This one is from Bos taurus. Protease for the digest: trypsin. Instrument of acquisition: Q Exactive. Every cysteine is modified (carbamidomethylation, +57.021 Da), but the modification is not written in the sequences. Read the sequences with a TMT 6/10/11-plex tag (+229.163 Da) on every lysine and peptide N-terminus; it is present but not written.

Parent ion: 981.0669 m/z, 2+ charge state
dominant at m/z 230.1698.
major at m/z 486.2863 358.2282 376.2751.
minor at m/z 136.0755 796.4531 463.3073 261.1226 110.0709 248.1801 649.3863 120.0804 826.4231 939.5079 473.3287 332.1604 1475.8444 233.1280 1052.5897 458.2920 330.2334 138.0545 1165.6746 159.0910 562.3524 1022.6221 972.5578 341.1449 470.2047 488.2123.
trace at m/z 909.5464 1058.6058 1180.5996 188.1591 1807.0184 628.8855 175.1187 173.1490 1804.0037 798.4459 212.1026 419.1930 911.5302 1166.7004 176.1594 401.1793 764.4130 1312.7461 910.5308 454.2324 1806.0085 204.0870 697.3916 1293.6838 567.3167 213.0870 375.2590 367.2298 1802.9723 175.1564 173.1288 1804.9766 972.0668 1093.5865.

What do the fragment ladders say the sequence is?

The precursor appears at m/z 981.0669 with charge 2+; its neutral mass is 1960.119 Da.

y ladder (C-terminus first), start = water + proton (19.018):
y1 376.2751: +357.2573 = K(+229.16)
y2 463.3073: +87.0322 = S
y3 649.3863: +186.0790 = W
y4 796.4531: +147.0668 = F
y5 909.5464: +113.0933 = L/I
y6 1022.6221: +113.0757 = L/I
y? 1475.8444: +453.2223 = a gap that this step does not resolve
Subtract the last y ion from the whole peptide (MH+): 485.28 = a gap consistent with Q + Q, after taking off the terminal +229.16

Series: b; read from: N-terminus; start: a proton (1.007):
b1 358.2282: +357.2209 = Q with the terminal +229.16
b2 486.2863: +128.0581 = Q
b? 826.4231: +340.1368 = a gap that this step does not resolve
b? 939.5079: +113.0848 = L/I
b? 1052.5897: +113.0818 = L/I
b? 1165.6746: +113.0849 = L/I
b? 1312.7461: +147.0715 = F
Difference between MH+ less water and the last b ion: 630.37 = a gap that this step does not resolve

Combined: QQ<gap 340.1368>LLLFWSK. These steps give only the mass of each gap. L is written for L/I.

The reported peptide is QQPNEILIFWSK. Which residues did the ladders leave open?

340.1368 Da is PNE, whose residues add up to 340.138.
Total: 1960.119 Da calculated, 1960.119 Da from the precursor.

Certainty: 0.99
Annotation:
  120.0804 immonium F
  159.0910 immonium W
  212.1026 int. PN
  230.1698 intact tag
  330.2334 a1+
  341.1449 int. PNE
  358.2282 b1+
  376.2751 y1+
  454.2324 int. PNEI
  458.2920 a2+
  463.3073 y2+
  486.2863 b2+
  567.3167 int. PNEIL
  649.3863 y3+
  796.4531 y4+
  826.4231 b5+
  909.5464 y5+
  939.5079 b6+
  972.0668 precursor-H2O++
  972.5578 precursor-NH3++
  1022.6221 y6+
  1052.5897 b7+
  1165.6746 b8+
  1312.7461 b9+
  1475.8444 y10+